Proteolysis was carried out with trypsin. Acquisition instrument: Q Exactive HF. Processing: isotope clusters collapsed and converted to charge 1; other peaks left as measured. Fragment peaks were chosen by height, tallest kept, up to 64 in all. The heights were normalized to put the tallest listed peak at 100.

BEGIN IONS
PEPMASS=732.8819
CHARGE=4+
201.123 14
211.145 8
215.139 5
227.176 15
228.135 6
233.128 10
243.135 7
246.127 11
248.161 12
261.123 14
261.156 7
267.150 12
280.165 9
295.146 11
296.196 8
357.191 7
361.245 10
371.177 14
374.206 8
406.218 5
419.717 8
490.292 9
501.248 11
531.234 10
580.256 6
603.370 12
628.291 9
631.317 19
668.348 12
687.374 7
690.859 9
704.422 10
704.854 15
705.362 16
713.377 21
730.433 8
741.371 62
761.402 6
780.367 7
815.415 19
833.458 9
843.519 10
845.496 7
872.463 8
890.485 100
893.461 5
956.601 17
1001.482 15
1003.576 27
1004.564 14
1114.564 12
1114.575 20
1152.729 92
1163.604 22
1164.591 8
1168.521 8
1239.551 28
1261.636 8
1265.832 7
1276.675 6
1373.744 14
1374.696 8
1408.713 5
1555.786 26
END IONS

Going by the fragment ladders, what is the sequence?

Precursor m/z = 732.8819, charge = 4+, neutral mass = 2927.498 Da.

From the C-terminus, the y series, with water plus one proton (19.018) as its origin:
y2 248.161: +229.143 = a mass that would fit K + T
y3 361.245: +113.084 = L/I
y4 490.292: +129.047 = E
y5 603.370: +113.078 = L/I
y6 704.422: +101.052 = T
y7 833.458: +129.036 = E
y8 890.485: +57.027 = G
y9 1003.576: +113.091 = L/I
y10 1163.604: +160.028 = C(+57.02)
y11 1276.675: +113.071 = L/I
y12 1373.744: +97.069 = P
Delta mass, final y ion to intact peptide (MH+): 1554.76 = residues not identified by this step

Starting from a proton (1.007), the b series reads from the N-terminus:
b? 531.234: +530.227 = residues not identified by this step
b? 628.291: +97.057 = P
b? 741.371: +113.080 = L/I
b? 1001.482: +260.111 = a mass that would fit L/I + M(+15.99), or P + Y
b? 1114.575: +113.093 = L/I
b? 1261.636: +147.061 = F
b? 1408.713: +147.077 = F
b? 1555.786: +147.073 = F

Partial sequence: [530.227]PL[260.111]LFFFPLC[Carbamidomethyl]LGETLEL[229.143]. Each L may be isoleucine.

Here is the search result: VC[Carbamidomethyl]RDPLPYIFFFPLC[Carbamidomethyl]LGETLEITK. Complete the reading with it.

VC[Carbamidomethyl]RD accounts for the 530.227 gap (calc. 530.227).
PY accounts for the 260.111 gap (calc. 260.116).
TK accounts for the 229.143 gap (calc. 229.143).
Peptide mass: 2927.497 Da (calculated).

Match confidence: 99%
Fragment assignments:
211.145  int. PL
215.139  int. TL
233.128  int. PY-CO
243.135  int. LE
248.161  y2
261.123  int. PY
267.150  int. FF-CO
295.146  int. FF
361.245  y3
371.177  int. PLC[Carbamidomethyl]
374.206  int. LPY
419.717  b7++
490.292  y4
501.248  b8++
531.234  b4
603.370  y5
628.291  b5
631.317  b10++
668.348  int. PYIFF
687.374  y12++
704.422  y6
704.854  b11++
705.362  b11++ 13C
713.377  a6
741.371  b6
815.415  int. PYIFFF
833.458  y7
872.463  y8-H2O
890.485  y8
1001.482  b8
1003.576  y9
1114.575  b9
1163.604  y10
1261.636  b10
1276.675  y11
1373.744  y12
1408.713  b11
1555.786  b12